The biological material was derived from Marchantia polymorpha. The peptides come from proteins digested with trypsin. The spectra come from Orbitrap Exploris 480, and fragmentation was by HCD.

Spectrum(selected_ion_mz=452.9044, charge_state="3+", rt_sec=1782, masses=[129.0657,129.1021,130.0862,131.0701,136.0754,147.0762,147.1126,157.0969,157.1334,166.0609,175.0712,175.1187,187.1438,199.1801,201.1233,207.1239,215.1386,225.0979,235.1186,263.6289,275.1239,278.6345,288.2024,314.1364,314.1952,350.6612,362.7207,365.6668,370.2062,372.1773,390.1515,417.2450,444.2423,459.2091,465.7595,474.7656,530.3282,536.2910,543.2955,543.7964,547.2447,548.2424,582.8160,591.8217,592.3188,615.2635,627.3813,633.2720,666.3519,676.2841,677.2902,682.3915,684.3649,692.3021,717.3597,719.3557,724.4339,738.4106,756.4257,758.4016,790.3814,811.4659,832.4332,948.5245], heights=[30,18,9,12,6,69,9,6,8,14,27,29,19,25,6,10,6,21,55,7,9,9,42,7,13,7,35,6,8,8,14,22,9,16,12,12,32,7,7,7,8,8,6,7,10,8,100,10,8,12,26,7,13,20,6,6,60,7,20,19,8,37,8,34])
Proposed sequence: SSPHHSPPLELR, probability 0.99
Modified residues: none | Elemental formula: C59H93N19O18 | Calculated monoisotopic mass: 1355.6946 Da | Precursor mass error: -2.4 ppm | Explained intensity: 63% | Observed mass: 1355.691 Da | Order taken from the database: none
Annotated peaks:
m/z 175.1187: y1
m/z 288.2024: y2
m/z 417.2450: y3
m/z 530.3282: y4
m/z 627.3813: y5
m/z 314.1952: y5^2
m/z 724.4339: y6
m/z 362.7207: y6^2
m/z 811.4659: y7
m/z 948.5245: y8
m/z 474.7656: y8^2
m/z 543.2955: y9^2
m/z 591.8217: y10^2
m/z 175.0712: b2
m/z 633.2720: b6
m/z 365.6668: b7^2
m/z 465.7595: y8-H2O^2
m/z 582.8160: y10-H2O^2
m/z 615.2635: b6-H2O
m/z 147.0762: a2
m/z 207.1239: int(PH-CO)
m/z 225.0979: int(HS)
m/z 235.1186: int(PH)
m/z 275.1239: int(HH)
m/z 372.1773: int(PHH)
m/z 459.2091: int(SPHH)
m/z 543.7964: y9^2 M+1
m/z 592.3188: y10^2 M+1